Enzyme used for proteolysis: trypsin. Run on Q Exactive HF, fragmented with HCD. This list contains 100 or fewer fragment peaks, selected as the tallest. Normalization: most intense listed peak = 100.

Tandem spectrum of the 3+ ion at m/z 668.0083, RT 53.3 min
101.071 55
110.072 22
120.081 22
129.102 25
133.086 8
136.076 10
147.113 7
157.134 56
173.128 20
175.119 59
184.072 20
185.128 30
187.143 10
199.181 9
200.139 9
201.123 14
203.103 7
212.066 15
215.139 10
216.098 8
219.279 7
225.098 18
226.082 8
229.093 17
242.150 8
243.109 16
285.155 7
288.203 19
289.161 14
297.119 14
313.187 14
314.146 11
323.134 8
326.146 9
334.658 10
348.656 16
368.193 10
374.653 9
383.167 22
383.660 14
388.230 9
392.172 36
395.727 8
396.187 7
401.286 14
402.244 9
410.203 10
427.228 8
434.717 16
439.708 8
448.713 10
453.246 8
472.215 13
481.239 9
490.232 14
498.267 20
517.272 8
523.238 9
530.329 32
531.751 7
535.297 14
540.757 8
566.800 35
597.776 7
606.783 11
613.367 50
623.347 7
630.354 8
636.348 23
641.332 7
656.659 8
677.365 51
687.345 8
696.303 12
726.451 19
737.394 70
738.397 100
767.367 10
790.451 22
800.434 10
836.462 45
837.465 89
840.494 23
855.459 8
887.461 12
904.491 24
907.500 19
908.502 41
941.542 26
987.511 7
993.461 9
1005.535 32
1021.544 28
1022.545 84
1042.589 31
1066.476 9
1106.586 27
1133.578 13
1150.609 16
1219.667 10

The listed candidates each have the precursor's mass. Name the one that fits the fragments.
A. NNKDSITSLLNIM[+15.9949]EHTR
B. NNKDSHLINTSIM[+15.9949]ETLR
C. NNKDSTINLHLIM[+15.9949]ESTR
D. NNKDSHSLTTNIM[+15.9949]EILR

Answer: D
Matched b and y ion counts: 4 for A, 7 for B, 4 for C and 19 for D.

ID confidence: almost certain, 99%
Ion assignments: 175.119: y1; 288.203: y2; 401.286: y3; 530.329: y4; 677.365: y5; 790.451: y6; 395.727: y6++; 904.491: y7; 1005.535: y8; 1106.586: y9; 1219.667: y10; 887.461: y15++; 229.093: b2; 472.215: b4; 696.303: b6; 348.656: b6++; 392.172: b7++; 448.713: b8++; 606.783: b11++; 613.367: y5-CH4SO; 726.451: y6-CH4SO; 840.494: y7-CH4SO; 941.542: y8-CH4SO; 1042.589: y9-CH4SO; 855.459: y15-CH4SO++; 212.066: b2-NH3; 383.167: b7-H2O++; 383.660: b7-NH3++; 439.708: b8-H2O++; 490.232: b9-H2O++; 540.757: b10-H2O++; 597.776: b11-H2O++; 110.072: imm H
Probably co-isolated: ALQNAVTTFVNR (2+), giving 185.128: b2; 289.161: y2; 313.187: b3; 388.230: y3; 427.228: b4; 498.267: b5; 535.297: y4; 636.348: y5; 737.394: y6; 836.462: y7; 907.500: y8; 1021.544: y9